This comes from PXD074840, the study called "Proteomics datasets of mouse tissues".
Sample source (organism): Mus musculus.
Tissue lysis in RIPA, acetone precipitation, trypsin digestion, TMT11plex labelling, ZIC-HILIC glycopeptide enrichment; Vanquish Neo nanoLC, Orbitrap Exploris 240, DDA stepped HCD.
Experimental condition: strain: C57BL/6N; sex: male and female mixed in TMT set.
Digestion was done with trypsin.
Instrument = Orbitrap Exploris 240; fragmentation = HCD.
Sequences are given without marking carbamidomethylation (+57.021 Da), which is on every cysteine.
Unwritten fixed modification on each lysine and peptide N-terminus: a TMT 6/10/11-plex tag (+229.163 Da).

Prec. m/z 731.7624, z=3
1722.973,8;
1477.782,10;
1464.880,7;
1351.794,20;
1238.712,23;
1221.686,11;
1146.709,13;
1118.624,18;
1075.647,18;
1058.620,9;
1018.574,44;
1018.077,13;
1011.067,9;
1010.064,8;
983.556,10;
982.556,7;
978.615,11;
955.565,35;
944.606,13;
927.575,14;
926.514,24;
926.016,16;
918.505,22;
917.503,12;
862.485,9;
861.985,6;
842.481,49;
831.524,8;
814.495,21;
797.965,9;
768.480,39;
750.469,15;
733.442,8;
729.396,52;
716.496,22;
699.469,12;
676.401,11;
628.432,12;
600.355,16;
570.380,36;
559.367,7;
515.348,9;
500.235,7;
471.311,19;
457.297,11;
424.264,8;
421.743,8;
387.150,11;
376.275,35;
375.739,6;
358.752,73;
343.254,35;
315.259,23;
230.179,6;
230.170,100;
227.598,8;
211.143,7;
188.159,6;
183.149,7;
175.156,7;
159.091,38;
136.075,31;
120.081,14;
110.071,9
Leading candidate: IQEEILYMLDALRK (high, 99%)
Modified residues: only the fixed ones
Formula: C94[13C]8H171N21[15N]2O27S
Calculated monoisotopic mass: 2192.2645 Da
Backbone bonds with an ion: 11 of 13
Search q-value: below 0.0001
Protein: Cytochrome P450 2C70 (Cyp2c70, Q91W64)
Protein positions: 145-158
Protein's organism: Mus musculus
Peaks accounted for: 136.075 imm. Y, 230.170 whole tag, 315.259 a1, 343.254 b1, 358.752 y4 2+, 376.275 y1, 387.150 internal-QEE, 471.311 b2, 500.235 internal-QEEI, 515.348 y2-NH3, 600.355 b3, 628.432 y3-NH3, 676.401 y9 2+, 699.469 y4-NH3, 716.496 y4, 729.396 b4, 814.495 y5-NH3, 831.524 y5, 842.481 b5, 861.985 y12 2+, 862.485 y12 2+ M+1, 917.503 y13-NH3 2+, 926.016 y13 2+, 926.514 y13 2+ M+1, 927.575 y6-NH3, 944.606 y6, 955.565 b6, 1058.620 y7-NH3, 1075.647 y7, 1118.624 b7, 1221.686 y8-NH3, 1238.712 y8, 1351.794 y9, 1464.880 y10, 1477.782 b10, 1722.973 y12